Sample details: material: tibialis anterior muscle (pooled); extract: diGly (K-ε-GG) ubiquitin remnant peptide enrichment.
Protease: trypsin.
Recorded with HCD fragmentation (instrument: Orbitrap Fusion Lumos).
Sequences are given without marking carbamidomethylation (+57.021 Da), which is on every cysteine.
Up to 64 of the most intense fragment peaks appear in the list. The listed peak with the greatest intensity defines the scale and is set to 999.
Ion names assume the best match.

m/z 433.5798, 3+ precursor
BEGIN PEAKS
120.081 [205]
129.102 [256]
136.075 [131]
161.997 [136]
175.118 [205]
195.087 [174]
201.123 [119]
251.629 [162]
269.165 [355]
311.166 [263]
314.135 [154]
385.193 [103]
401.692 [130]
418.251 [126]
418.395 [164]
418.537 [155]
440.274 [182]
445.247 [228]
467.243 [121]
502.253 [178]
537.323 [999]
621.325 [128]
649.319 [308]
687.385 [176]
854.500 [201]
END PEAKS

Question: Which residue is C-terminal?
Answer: That is arginine (R).

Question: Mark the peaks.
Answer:
  537.323 y4
  269.165 y4^2+
  649.319 b6
  120.081 immonium F
  175.118 y1
  854.500 y7
  440.274 y3
  502.253 b5
  195.087 b2
  251.629 b5^2+
  314.135 b3-18
  621.325 a6

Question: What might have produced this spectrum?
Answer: HGHLGFLPHKR
Chance of being right: 99%